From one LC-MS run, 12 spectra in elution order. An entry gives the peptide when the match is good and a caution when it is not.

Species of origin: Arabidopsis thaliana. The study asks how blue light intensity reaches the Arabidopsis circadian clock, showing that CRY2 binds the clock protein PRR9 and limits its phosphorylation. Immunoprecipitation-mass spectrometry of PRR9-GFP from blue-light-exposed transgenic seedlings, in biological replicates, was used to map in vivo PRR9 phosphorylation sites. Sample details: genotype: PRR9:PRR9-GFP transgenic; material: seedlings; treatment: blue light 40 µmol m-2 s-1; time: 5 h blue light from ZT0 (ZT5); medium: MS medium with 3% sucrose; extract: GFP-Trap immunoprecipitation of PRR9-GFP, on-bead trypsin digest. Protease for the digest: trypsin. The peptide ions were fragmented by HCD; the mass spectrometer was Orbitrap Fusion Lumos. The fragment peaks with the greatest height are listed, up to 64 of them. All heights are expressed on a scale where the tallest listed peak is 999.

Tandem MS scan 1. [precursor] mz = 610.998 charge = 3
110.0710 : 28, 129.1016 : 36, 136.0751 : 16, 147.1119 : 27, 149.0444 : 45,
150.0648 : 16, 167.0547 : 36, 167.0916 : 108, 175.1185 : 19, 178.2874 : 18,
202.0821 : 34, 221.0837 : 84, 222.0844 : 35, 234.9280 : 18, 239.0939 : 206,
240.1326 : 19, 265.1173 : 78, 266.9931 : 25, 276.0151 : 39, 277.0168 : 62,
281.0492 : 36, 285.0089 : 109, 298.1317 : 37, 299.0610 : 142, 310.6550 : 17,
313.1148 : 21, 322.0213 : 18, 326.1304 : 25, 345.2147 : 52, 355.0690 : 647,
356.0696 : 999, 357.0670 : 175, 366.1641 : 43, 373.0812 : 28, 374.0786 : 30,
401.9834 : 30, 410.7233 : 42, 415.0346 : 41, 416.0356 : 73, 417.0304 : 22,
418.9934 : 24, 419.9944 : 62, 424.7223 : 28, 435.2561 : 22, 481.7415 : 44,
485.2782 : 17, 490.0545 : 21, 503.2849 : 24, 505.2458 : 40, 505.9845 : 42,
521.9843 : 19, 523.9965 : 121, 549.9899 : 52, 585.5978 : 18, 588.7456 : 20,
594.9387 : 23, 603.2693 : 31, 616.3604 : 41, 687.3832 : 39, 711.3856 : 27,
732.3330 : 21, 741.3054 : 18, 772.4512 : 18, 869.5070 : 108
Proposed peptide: SNQKPVGHNPGVIGTPTK, probability 90%
Molecular formula: C79H131N25O25
Calculated mass: 1829.9748 Da
Share of listed intensity explained: 13%
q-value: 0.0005
Annotation: 110.0710 = immonium H | 129.1016 = y1-H2O | 147.1119 = y1 | 202.0821 = b2 | 313.1148 = b3-NH3 | 345.2147 = y3 | 424.7223 = b8++ | 435.2561 = y9++ | 481.7415 = b9++ | 485.2782 = y5-H2O | 503.2849 = y5 | 616.3604 = y6 | 687.3832 = y14++ | 711.3856 = b7 | 772.4512 = y8 | 869.5070 = y9

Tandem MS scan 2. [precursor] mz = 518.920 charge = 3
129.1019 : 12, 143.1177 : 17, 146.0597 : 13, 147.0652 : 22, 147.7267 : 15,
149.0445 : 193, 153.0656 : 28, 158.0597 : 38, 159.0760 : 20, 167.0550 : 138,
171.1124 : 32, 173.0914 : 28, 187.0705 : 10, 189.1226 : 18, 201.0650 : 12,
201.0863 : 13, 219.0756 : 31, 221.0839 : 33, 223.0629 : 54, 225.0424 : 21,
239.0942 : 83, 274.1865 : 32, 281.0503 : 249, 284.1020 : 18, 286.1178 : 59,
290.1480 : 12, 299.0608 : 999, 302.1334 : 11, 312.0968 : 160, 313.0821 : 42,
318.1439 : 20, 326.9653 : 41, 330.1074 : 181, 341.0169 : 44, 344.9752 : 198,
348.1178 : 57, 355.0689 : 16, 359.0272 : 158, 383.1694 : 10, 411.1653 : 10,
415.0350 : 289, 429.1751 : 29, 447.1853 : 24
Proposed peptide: DAGQTIEDKAHDVR, probability 60%
Annotation: 159.0760 = a2 | 187.0705 = b2 | 274.1865 = y2 | 290.1480 = y5-H2O++

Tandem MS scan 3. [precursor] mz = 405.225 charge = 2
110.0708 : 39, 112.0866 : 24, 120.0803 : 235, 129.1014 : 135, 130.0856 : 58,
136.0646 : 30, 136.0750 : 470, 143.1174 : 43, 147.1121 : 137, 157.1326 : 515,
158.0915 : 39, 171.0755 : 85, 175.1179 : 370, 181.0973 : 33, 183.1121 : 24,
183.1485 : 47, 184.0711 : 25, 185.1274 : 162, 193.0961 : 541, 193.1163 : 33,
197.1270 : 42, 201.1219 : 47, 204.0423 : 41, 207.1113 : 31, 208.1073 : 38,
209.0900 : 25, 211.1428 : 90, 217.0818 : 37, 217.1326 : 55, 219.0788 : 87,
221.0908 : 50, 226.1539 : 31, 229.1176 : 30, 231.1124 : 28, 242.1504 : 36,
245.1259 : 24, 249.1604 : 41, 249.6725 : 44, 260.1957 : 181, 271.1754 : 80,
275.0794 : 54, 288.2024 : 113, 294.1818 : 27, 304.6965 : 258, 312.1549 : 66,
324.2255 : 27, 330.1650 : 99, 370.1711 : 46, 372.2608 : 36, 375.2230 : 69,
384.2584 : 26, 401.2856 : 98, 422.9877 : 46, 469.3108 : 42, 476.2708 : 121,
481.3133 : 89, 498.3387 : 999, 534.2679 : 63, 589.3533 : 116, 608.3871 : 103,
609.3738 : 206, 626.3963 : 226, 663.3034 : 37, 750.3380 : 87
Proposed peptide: GYLTDLK, probability 98%
Molecular formula: C37H60N8O12
Calculated mass: 808.4331 Da
Share of listed intensity explained: 29%
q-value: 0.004
Annotation: 129.1014 = y1-H2O | 130.0856 = y1-NH3 | 136.0750 = immonium Y | 147.1121 = y1 | 193.0961 = a2 | 221.0908 = b2 | 260.1957 = y2 | 312.1549 = int(LTD-H2O) | 330.1650 = int(LTD) | 375.2230 = y3 | 476.2708 = y4 | 589.3533 = y5

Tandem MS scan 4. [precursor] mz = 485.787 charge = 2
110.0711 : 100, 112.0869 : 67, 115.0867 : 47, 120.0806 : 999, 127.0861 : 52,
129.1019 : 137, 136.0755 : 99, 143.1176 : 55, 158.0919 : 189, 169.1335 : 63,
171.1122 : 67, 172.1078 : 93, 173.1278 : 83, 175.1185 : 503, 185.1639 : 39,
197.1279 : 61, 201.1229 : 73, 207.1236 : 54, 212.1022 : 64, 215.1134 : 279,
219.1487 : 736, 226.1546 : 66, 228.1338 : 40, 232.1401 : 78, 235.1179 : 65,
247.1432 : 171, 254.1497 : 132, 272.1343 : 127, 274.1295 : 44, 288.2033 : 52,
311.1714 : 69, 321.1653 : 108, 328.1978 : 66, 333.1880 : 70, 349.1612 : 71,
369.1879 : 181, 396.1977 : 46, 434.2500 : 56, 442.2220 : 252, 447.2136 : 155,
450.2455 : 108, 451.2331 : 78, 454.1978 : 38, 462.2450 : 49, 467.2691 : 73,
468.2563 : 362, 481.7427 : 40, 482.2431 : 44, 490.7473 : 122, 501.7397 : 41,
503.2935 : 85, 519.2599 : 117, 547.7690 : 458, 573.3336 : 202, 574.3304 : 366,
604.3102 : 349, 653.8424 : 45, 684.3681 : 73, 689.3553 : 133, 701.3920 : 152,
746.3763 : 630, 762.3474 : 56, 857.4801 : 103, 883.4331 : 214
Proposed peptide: LGVQGVEIR, probability 90%
Molecular formula: C42H75N13O13
Calculated mass: 969.5607 Da
Share of listed intensity explained: 15%
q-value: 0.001
Species: Arabidopsis thaliana
Annotation: 112.0869 = immonium R-NH3 | 143.1176 = a2 | 158.0919 = y1-NH3 | 171.1122 = b2 | 175.1185 = y1 | 288.2033 = y2 | 573.3336 = y5 | 684.3681 = y6-NH3 | 701.3920 = y6 | 857.4801 = y8
Probably co-isolated: FVIGGPHGDAGLTGR [z=3] - 232.1401 = y2 | 247.1432 = b2 | 333.1880 = y3 | 503.2935 = y5 | 574.3304 = y6 | 689.3553 = y7 | 746.3763 = y8 | 883.4331 = y9

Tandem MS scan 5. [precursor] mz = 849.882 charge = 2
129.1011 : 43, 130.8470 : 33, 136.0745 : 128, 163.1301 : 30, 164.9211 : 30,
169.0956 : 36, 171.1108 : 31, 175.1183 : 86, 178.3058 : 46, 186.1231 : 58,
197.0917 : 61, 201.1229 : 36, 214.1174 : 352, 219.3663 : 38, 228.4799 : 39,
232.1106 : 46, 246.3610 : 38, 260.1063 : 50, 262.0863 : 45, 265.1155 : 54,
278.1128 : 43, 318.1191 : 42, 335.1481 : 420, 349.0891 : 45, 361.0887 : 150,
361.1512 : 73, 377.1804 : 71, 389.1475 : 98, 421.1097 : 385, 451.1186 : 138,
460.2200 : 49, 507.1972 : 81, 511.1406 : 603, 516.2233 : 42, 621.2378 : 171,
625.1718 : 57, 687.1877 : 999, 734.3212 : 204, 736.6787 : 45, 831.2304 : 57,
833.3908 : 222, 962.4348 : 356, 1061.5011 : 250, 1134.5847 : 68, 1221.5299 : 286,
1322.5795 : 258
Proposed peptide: VNYTC[Carbamidomethyl]VEVINGDC[Carbamidomethyl]R, probability 99%
Molecular formula: C69H111N21O25S2
Calculated mass: 1697.7501 Da
Share of listed intensity explained: 54%
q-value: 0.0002
Annotation: 136.0745 = immonium Y | 175.1183 = y1 | 186.1231 = a2 | 197.0917 = b2-NH3 | 214.1174 = b2 | 232.1106 = int(C[Carbamidomethyl]V-CO) | 260.1063 = int(C[Carbamidomethyl]V) | 262.0863 = int(TC[Carbamidomethyl]) | 265.1155 = int(YT) | 278.1128 = int(NY) | 318.1191 = y2-NH3 | 335.1481 = y2 | 361.1512 = int(TC[Carbamidomethyl]V) | 377.1804 = b3 | 389.1475 = int(C[Carbamidomethyl]VE) | 460.2200 = b4-H2O | 507.1972 = y4 | 621.2378 = y5 | 734.3212 = y6 | 833.3908 = y7 | 962.4348 = y8 | 1061.5011 = y9 | 1221.5299 = y10 | 1322.5795 = y11

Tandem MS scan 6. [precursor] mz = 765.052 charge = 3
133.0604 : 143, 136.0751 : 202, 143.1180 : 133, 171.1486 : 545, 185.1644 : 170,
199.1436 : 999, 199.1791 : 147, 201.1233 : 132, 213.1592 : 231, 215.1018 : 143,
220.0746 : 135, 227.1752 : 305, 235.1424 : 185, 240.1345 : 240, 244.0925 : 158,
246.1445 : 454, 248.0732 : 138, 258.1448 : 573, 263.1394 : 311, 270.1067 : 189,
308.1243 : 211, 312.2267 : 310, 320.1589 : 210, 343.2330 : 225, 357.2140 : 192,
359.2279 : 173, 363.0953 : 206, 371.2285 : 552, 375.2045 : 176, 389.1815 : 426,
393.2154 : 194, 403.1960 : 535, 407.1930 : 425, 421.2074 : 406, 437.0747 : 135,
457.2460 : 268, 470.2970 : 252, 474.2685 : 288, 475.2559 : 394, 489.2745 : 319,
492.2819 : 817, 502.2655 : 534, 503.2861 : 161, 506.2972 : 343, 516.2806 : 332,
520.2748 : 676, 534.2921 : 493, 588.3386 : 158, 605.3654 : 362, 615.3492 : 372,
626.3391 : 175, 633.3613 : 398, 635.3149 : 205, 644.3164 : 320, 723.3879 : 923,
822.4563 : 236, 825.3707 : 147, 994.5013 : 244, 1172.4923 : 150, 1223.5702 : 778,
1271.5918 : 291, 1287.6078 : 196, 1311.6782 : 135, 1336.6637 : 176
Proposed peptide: VVIVDTSNEIGGDGDVPHSGIGR, probability 90%
Molecular formula: C96H157N29O36
Calculated mass: 2292.1346 Da
Share of listed intensity explained: 28%
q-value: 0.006
Annotation: 171.1486 = a2 | 199.1436 = b2 | 240.1345 = int(SGI-H2O) | 258.1448 = int(SGI) | 312.2267 = b3 | 489.2745 = y5 | 626.3391 = y6 | 723.3879 = y7 | 822.4563 = y8 | 825.3707 = y17-NH3++ | 994.5013 = y10 | 1223.5702 = y13 | 1336.6637 = y14

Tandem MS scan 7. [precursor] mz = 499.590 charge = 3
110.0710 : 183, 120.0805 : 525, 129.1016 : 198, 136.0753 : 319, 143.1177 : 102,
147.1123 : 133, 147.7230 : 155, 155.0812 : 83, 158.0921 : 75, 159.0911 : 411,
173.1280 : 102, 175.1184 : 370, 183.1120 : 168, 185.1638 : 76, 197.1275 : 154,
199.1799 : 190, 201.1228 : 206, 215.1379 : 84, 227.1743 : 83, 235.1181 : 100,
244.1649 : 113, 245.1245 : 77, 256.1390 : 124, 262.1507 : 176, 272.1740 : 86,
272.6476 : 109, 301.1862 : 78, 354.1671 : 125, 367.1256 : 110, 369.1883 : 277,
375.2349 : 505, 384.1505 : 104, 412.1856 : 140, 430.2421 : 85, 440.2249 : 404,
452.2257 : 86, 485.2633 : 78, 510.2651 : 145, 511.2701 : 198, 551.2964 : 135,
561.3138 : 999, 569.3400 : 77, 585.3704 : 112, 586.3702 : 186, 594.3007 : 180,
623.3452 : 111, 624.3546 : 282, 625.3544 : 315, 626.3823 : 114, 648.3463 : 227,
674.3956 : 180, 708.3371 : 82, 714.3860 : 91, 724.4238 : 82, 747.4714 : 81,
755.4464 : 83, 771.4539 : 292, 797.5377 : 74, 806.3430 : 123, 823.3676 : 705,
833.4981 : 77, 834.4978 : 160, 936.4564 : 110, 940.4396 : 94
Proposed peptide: RPDAPGNDLWLSR, probability 99%
Molecular formula: C65H101N21O20
Calculated mass: 1495.7532 Da
Share of listed intensity explained: 48%
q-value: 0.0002
Annotation: 155.0812 = int(PG) | 158.0921 = y1-NH3 | 159.0911 = immonium W | 173.1280 = int(LS-CO) | 175.1184 = y1 | 183.1120 = int(LS-H2O) | 201.1228 = int(LS) | 245.1245 = y2-NH3 | 262.1507 = y2 | 272.6476 = y4-NH3++ | 369.1883 = b3 | 375.2349 = y3 | 384.1505 = int(PGND) | 412.1856 = b8++ | 440.2249 = b4 | 561.3138 = y4 | 594.3007 = b6 | 674.3956 = y5 | 708.3371 = b7 | 806.3430 = b8-NH3 | 823.3676 = b8 | 936.4564 = b9

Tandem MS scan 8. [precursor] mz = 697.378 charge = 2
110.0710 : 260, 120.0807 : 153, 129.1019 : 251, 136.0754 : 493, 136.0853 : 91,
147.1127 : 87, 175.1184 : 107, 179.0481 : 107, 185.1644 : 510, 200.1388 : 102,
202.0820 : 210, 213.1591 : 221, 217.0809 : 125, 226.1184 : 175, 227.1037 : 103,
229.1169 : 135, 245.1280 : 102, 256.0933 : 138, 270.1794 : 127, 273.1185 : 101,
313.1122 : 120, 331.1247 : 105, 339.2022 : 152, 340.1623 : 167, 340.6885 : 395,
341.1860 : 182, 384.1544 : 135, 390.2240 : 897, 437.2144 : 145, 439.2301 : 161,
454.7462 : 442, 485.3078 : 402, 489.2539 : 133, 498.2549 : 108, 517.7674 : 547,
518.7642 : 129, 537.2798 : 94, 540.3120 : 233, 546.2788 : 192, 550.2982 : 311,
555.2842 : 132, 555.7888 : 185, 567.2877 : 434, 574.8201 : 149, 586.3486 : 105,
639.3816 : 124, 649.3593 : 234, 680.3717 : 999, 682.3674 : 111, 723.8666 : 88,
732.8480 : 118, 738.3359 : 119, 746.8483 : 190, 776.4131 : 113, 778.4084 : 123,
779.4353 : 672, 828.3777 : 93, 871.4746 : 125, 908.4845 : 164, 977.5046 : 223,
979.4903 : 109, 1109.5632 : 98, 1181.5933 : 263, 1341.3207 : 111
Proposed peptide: VIGFYNNTPQLK, probability 99%
Molecular formula: C65H100N16O18
Calculated mass: 1392.7402 Da
Share of listed intensity explained: 22%
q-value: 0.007
Annotation: 120.0807 = immonium F | 129.1019 = y1-H2O | 136.0754 = immonium Y | 147.1127 = y1 | 185.1644 = a2 | 213.1591 = b2 | 270.1794 = b3 | 485.3078 = y4 | 489.2539 = y8++ | 586.3486 = y5 | 977.5046 = y8 | 1181.5933 = y10

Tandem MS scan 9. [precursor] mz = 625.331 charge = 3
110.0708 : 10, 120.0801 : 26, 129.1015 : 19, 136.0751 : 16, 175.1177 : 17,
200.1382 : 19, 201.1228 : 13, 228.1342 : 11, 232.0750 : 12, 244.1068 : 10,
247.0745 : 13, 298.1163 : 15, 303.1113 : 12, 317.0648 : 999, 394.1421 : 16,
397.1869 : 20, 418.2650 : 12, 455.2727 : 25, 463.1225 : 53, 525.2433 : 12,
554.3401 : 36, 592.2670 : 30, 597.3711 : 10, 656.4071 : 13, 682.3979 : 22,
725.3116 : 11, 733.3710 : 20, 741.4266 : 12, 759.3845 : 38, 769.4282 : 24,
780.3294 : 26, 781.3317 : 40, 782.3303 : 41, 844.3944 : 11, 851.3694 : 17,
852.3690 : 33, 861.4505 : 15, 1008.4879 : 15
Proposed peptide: RLNAVQSPFQDAESIAK, probability 90%
Molecular formula: C81H132N24O27
Calculated mass: 1872.9694 Da
Share of listed intensity explained: 13%
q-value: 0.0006
Annotation: 120.0801 = immonium F | 129.1015 = y1-H2O | 200.1382 = y2-H2O | 201.1228 = y2-NH3 | 418.2650 = y4 | 455.2727 = b4 | 554.3401 = b5 | 682.3979 = b6 | 733.3710 = y7 | 769.4282 = b7 | 1008.4879 = y9

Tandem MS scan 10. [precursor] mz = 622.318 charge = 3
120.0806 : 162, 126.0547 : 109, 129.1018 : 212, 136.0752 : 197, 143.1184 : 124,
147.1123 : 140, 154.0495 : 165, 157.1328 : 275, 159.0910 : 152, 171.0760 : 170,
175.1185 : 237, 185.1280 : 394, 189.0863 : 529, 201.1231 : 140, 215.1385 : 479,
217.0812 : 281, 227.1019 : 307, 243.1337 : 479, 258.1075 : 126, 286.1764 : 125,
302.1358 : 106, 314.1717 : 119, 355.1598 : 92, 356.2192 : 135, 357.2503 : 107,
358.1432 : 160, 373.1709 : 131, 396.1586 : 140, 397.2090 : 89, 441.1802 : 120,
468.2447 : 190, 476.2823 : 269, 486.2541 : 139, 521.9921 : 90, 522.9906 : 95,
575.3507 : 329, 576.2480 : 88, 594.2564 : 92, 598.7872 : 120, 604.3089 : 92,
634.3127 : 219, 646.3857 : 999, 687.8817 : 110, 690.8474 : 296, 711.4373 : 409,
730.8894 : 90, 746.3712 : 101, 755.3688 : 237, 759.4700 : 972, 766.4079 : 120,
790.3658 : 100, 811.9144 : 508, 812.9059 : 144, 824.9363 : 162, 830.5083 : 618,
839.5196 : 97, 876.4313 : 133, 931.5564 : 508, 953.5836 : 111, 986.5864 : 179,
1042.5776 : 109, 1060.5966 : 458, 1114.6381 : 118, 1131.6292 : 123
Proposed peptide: SESTSFSWNKPGISPLK, probability 90%
Molecular formula: C84H129N21O27
Calculated mass: 1863.9367 Da
Share of listed intensity explained: 18%
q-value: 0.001
Annotation: 120.0806 = immonium F | 129.1018 = y1-H2O | 147.1123 = y1 | 159.0910 = immonium W | 189.0863 = a2 | 217.0812 = b2 | 356.2192 = y7++ | 357.2503 = y3 | 711.4373 = y7 | 730.8894 = y13++ | 824.9363 = y15++ | 839.5196 = y8 | 953.5836 = y9
Probably co-isolated: LAETAIAVTLSR [z=2] - 175.1185 = y1 | 185.1280 = b2 | 314.1717 = b3 | 476.2823 = y4 | 486.2541 = b5 | 575.3507 = y5 | 646.3857 = y6 | 759.4700 = y7 | 830.5083 = y8 | 931.5564 = y9 | 1060.5966 = y10 | 1131.6292 = y11

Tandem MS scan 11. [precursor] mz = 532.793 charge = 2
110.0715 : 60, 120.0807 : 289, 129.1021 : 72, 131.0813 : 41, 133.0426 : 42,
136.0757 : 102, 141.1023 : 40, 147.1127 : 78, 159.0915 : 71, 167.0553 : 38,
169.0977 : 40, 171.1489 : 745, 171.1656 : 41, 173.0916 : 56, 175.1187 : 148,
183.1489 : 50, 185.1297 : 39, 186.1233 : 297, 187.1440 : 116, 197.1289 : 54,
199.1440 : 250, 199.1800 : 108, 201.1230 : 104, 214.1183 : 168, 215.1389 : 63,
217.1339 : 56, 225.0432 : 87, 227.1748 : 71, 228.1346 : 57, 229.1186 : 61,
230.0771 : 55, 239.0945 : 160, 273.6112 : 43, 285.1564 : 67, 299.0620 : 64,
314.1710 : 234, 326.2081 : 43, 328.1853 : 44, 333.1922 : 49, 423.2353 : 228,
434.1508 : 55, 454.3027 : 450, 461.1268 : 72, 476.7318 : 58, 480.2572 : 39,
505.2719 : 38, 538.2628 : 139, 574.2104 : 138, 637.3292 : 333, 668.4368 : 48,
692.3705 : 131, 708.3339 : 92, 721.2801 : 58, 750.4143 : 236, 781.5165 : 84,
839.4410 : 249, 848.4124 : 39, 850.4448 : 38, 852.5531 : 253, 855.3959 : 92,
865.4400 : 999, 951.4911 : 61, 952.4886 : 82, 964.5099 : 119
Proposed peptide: VVDIVDTFR selected as M+1, probability 90%
Molecular formula: C48H78N12O15
Calculated mass: 1062.5710 Da
Share of listed intensity explained: 48%
Annotation: 120.0807 = immonium F | 171.1489 = a2 | 175.1187 = y1 | 199.1440 = b2 | 201.1230 = int(DI-CO) | 229.1186 = int(DI) | 314.1710 = b3 | 328.1853 = int(VDI) | 423.2353 = y3 | 538.2628 = y4 | 637.3292 = y5 | 750.4143 = y6 | 848.4124 = y7-NH3 | 865.4400 = y7 | 964.5099 = y8
Probably co-isolated: NVALTIPPLK [z=2] - 147.1127 = y1 | 214.1183 = b2 | 285.1564 = b3 | 454.3027 = y4 | 668.4368 = y6 | 781.5165 = y7 | 852.5531 = y8

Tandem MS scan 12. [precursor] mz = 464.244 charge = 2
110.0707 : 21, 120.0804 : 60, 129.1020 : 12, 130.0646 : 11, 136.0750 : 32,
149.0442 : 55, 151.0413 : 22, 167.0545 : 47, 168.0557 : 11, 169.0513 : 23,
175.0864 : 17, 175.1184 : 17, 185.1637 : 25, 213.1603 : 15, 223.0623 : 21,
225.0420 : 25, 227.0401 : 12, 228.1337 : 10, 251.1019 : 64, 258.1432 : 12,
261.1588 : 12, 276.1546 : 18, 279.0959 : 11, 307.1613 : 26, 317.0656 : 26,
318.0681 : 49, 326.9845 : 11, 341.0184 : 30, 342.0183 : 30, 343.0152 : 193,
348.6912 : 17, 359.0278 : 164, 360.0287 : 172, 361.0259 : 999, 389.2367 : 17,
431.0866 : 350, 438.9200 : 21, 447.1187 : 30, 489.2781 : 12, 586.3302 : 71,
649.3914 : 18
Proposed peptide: DYFLLEK, probability 90%
Molecular formula: C45H66N8O13
Calculated mass: 926.4749 Da
Share of listed intensity explained: 9%
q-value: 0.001
Annotation: 120.0804 = immonium F | 129.1020 = y1-H2O | 136.0750 = immonium Y | 251.1019 = a2 | 258.1432 = y2-H2O | 276.1546 = y2 | 279.0959 = b2 | 389.2367 = y3 | 649.3914 = y5